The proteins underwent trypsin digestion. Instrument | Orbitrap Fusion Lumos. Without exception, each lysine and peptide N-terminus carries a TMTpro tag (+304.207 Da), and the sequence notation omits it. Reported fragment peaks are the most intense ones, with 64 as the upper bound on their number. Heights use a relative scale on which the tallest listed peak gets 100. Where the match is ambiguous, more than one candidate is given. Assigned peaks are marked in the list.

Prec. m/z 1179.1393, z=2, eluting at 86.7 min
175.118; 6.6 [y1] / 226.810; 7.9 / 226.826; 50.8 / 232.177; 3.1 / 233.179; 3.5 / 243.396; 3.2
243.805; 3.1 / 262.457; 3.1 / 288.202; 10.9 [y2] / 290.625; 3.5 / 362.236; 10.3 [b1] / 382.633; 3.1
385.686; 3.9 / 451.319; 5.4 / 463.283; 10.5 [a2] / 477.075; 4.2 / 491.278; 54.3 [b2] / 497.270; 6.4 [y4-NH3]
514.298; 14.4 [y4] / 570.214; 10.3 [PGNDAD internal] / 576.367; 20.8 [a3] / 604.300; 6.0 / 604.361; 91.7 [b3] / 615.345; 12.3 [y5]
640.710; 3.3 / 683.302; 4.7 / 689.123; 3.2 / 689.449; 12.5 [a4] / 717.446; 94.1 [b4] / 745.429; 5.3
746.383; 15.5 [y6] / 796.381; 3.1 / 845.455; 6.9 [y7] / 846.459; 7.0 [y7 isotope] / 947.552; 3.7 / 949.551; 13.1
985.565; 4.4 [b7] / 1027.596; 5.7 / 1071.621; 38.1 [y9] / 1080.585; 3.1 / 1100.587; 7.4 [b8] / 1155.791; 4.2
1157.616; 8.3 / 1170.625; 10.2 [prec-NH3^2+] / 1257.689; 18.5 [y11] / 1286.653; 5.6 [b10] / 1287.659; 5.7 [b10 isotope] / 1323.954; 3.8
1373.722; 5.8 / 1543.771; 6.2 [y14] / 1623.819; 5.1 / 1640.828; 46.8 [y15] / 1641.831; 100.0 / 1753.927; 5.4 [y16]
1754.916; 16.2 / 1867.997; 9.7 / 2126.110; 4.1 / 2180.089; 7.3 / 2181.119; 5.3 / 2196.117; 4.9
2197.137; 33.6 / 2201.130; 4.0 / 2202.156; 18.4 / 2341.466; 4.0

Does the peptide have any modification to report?
No modifications to list.

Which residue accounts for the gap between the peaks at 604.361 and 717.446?
That is a gap of 113.085, so it matches leucine or isoleucine (L/I) (residue mass 113.084).

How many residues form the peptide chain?
19 amino acid residues.

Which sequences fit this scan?
GEILPGNDADLLVMTPELR, probability 0.99

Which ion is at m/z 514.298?
m/z 514.298, ion y4, the last 4 residues (PELR), charge 1+.

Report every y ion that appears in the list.
y1, y2, y4, y5, y6, y7, y9, y11, y14, y15 and y16.

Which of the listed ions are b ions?
b1, b2, b3, b4, b7, b8 and b10.

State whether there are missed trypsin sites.
Count: 0.